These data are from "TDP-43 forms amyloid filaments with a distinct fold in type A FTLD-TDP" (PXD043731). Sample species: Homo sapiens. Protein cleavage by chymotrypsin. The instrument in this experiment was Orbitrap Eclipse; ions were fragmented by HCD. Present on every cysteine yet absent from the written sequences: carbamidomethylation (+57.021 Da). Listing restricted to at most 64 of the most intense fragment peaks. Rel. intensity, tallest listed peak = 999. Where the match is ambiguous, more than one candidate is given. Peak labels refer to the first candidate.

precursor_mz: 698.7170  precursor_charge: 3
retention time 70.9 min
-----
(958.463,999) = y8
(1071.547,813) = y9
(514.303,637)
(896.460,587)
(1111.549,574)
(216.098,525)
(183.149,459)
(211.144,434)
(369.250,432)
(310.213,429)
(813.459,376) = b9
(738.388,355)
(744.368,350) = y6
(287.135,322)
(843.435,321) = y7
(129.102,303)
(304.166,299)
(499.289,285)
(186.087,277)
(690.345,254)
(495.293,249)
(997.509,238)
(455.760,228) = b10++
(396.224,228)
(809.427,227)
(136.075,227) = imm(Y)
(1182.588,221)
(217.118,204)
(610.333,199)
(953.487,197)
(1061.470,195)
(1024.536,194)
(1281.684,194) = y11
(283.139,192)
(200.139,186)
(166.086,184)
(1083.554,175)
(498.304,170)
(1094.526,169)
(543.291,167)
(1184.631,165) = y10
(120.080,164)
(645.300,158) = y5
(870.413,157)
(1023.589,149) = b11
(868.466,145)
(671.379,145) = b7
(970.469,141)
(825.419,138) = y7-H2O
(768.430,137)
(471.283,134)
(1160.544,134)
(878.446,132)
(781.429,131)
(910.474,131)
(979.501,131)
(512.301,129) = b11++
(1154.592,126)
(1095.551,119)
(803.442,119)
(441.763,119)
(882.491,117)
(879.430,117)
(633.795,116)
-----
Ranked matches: {"AAKNKTGAAPIIDVVRSGYY": "very likely, 90%"}
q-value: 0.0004
Protein match: Large ribosomal subunit protein uL15 (RPL27A, P46776)
Position in protein: 90-109
Species: Homo sapiens
Measured neutral mass: 2093.129 Da
Specificity: one end was not made by the enzyme
Stretches of unproven order: A1-G7, R16-Y20